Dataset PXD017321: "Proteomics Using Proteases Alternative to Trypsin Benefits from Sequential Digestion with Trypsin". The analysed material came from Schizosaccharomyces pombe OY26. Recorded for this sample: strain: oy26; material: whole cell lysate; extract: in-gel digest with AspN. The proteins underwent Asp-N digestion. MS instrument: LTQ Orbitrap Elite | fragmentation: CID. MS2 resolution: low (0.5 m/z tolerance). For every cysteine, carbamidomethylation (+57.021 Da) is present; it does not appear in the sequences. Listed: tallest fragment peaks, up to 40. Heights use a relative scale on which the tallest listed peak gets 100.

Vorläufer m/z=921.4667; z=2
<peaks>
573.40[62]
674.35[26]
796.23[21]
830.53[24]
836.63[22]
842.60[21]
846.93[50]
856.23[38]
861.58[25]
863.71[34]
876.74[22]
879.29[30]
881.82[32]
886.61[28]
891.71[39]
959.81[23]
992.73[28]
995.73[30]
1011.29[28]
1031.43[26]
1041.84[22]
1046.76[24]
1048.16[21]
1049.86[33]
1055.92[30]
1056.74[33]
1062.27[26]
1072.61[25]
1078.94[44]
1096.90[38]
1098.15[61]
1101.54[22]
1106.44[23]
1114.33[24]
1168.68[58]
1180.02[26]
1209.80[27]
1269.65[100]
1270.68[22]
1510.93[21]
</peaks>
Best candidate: DIIQYYSERTPGSSLI
Confidence: almost certain, 99%
Runners-up: none found
Precursor mass error: -1.0 ppm; Backbone bonds with an ion: 8 of 15; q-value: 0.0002; Organism: Schizosaccharomyces pombe; Order not fixed by the main ion series: D1-Y5, P11-S13, S14-L15
Fragment ions: 573.40 = y6, 674.35 = y7, 796.23 = b6, 830.53 = y8, 856.23 = b15++, 959.81 = y9, 1046.76 = y10, 1168.68 = b9, 1209.80 = y11, 1269.65 = b10, 1270.68 = b10 isotope, 1510.93 = b13